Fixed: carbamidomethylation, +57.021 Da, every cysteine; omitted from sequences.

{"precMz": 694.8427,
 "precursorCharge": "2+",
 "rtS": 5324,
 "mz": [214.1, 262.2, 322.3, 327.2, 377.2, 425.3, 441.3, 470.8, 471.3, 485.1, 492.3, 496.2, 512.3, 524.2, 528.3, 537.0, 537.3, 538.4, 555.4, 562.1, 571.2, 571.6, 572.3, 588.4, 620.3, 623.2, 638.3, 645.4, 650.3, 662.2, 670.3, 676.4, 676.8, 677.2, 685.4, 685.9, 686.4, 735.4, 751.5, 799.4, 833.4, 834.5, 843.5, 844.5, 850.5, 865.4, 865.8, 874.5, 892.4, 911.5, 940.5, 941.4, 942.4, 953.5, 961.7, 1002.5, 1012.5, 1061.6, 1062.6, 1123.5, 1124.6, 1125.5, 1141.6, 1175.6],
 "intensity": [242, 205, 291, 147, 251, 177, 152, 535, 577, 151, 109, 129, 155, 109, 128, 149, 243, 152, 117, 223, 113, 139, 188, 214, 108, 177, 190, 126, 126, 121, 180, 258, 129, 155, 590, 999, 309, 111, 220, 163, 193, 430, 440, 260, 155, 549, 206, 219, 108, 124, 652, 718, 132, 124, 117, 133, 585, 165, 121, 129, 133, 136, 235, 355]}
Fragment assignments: [(214.1, "b2"), (377.2, "b3"), (524.2, "b4"), (537.3, "y5"), (588.4, "y10^2"), (620.3, "b5-18"), (638.3, "b5"), (645.4, "y11^2"), (650.3, "y6"), (685.9, "precursor-18^2"), (751.5, "y7"), (834.5, "b7-18"), (865.4, "y8"), (953.5, "b8"), (1012.5, "y9"), (1175.6, "y10")]
Top hit: VNYFNTLTM[+15.9949]AAK
Probability: 99%
Also possible: none close
Elemental formula: C62H97N15O19S
Calculated mass: 1387.6806 Da
Mass error: -7.0 ppm
Intensity explained: 32%
Bond coverage: 8 of 11
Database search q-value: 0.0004
Protein match: Acetohydroxy-acid reductoisomerase (AB1Y20_017061, A0AB34I7U5)
Organism: Prymnesium parvum
Neutral mass: 1387.671 Da

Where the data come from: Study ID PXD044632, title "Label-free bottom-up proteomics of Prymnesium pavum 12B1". The sample was sourced from Prymnesium parvum. Sample conditions: strain: 12B1; material: lyophilized cell pellet; extract: tryptic peptides (urea/SDS lysate). Protein digestion was performed with trypsin. How were the spectra acquired? On Orbitrap Fusion, using CID. Fragment tolerance: 0.5 m/z.